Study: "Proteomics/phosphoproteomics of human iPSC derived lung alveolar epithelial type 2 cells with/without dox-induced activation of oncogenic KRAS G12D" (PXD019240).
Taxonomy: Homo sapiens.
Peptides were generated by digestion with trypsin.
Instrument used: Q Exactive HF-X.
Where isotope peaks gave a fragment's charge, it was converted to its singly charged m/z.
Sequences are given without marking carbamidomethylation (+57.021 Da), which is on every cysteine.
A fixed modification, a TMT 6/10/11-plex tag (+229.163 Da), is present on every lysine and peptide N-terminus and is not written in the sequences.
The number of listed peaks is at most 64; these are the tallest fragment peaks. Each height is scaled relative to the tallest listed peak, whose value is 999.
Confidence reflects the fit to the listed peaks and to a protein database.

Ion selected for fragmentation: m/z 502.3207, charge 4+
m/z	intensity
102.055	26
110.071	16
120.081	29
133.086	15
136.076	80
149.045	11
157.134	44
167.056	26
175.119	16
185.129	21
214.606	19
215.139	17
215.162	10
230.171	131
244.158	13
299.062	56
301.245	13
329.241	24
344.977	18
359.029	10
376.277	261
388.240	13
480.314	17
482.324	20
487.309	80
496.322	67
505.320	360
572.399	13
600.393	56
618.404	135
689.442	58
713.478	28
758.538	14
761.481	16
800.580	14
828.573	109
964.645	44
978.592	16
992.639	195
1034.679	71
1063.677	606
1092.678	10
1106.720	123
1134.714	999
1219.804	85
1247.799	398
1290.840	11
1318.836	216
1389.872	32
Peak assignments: 102.06: imm. E, 136.08: imm. Y, 230.17: whole tag, 244.16: y(2)-H2O 2+, 301.25: a(1), 329.24: b(1), 376.28: y(1), 487.31: y(2)-H2O, 496.32: b(5) 2+, 505.32: y(2), 600.39: y(3)-H2O, 618.40: y(3), 689.44: y(4), 800.58: a(4), 828.57: b(4)
Likeliest peptide: VAKAYAALAALEK (confidence 0.99)
Mods: only the fixed ones; Calculated monoisotopic mass: 2005.2544 Da; Mass error: -0.4 ppm; Intensity explained: 31%; Cleavages seen: 7 of 12; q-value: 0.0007; Protein: Interleukin enhancer-binding factor 3 (ILF3, Q12906); Organism: Homo sapiens; Neutral mass: 2005.254 Da